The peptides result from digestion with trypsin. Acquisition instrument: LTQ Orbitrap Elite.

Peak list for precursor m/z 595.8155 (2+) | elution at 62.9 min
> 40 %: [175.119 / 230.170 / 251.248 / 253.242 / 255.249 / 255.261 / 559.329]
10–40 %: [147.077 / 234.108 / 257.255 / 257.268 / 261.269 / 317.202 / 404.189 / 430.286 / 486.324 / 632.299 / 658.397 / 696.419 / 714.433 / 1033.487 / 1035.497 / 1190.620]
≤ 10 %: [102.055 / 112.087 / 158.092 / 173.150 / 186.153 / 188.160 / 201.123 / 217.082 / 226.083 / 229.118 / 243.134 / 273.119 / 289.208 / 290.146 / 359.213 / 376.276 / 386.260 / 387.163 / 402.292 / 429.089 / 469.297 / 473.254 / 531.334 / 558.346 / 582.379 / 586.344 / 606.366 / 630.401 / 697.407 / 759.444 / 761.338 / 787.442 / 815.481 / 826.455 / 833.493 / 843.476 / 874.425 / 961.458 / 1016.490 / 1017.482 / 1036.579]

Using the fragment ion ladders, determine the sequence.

The precursor has m/z 595.8155 and charge 2+, which gives a neutral mass of 1189.616 Da.

In the y series, reading runs from the C-terminus and begins at water plus a proton (19.018):
y1 175.119: +156.101 = R
y2 290.146: +115.027 = D
y3 404.189: +114.043 = N
y5 632.299: +228.110 = a gap that fits D + L/I, or E + V, or M + P (order open)
y6 761.338: +129.039 = E
y7 874.425: +113.087 = L/I
The whole peptide (MH+) lies 316.20 above the last y ion, matching S with the terminal +229.16

From a start of one proton (1.007), the b ions read from the N-terminal end:
b1 317.202: +316.195 = S with the terminal +229.16
b2 430.286: +113.084 = L/I
b3 559.329: +129.043 = E
b4 658.397: +99.068 = V
b5 787.442: +129.045 = E
End of the b ladder to MH+ - H2O: 385.17 = a gap (residues unknown)

Sequence matched: (tmt)-SLEVENDR (theoretical mass 1189.614 Da). These steps cannot tell L from I.

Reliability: 99%
What each peak is:
* 102.06 = Imm-E
* 112.09 = Imm-R-NH3
* 158.09 = y_1-NH3
* 175.12 = y_1
* 230.17 = intact tag
* 273.12 = y_2-NH3
* 289.21 = a_1
* 290.15 = y_2
* 317.20 = b_1
* 387.16 = y_3-NH3
* 402.29 = a_2
* 404.19 = y_3
* 430.29 = b_2
* 531.33 = a_3
* 559.33 = b_3
* 630.40 = a_4
* 632.30 = y_5
* 658.40 = b_4
* 759.44 = a_5
* 761.34 = y_6
* 787.44 = b_5
* 874.43 = y_7
* 1190.62 = precursor